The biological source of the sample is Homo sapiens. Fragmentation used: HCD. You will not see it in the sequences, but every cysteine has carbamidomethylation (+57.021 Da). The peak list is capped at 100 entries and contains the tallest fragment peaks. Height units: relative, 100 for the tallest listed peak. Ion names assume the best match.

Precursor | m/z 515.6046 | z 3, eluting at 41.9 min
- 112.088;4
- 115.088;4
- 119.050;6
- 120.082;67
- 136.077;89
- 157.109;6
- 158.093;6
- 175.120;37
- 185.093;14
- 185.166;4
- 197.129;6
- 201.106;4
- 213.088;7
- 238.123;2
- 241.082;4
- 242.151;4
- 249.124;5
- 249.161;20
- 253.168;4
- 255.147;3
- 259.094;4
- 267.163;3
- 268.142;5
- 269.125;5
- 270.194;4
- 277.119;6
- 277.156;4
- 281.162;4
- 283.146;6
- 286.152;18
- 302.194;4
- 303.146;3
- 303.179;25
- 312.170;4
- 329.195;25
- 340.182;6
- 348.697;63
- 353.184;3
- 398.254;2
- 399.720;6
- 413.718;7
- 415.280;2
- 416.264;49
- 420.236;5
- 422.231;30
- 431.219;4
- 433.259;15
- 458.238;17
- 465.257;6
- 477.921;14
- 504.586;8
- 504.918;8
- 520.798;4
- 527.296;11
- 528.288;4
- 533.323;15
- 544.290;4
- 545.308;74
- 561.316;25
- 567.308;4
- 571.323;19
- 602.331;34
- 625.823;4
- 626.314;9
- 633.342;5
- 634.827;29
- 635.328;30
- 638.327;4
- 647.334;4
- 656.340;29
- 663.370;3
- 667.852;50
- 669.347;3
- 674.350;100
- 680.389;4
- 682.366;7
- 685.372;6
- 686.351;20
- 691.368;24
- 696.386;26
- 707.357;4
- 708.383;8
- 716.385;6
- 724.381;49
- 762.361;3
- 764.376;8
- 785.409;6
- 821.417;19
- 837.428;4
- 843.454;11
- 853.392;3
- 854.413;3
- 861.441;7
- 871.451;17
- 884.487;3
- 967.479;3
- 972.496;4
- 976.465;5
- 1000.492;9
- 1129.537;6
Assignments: 112.088: Imm-R-NH3, 120.082: Imm-F, 136.077: Imm-Y, 157.109: y1-H2O, 158.093: y1-NH3, 175.120: y1, 241.082: EE-H2O internal, 242.151: IQ internal, 249.124: FE-CO internal, 249.161: a2, 259.094: EE internal, 277.119: FE internal, 277.156: b2, 281.162: b4^2, 286.152: y2-NH3, 303.179: y2, 398.254: y3-H2O, 416.264: y3, 433.259: b3, 527.296: y4-H2O, 533.323: a4, 544.290: b4-NH3, 545.308: y4, 561.316: b4, 625.823: y9-H2O^2, 626.314: y9-NH3^2, 634.827: y9^2, 635.328: y9^2 iso1, 656.340: y5-H2O, 674.350: y5, 696.386: a5, 707.357: b5-NH3, 724.381: b5, 821.417: y6, 843.454: a6, 871.451: b6, 972.496: a7, 1000.492: b7, 1129.537: b8
Proposed peptide: LYRQYFEEIQR
Confidence in the match: 0.99
Mods: none
Elemental formula: C71H105N19O20
Monoisotopic mass: 1543.7783 Da
Mass error: +8.8 ppm
Intensity explained: 61%
Backbone bonds with an ion: 9 of 10
Protein: Nuclear receptor coactivator 5 (NCOA5, Q9HCD5)
Residues: 180-190
Species: Homo sapiens
Observed mass: 1543.792 Da
Residues whose order the peaks leave open: L1-Y2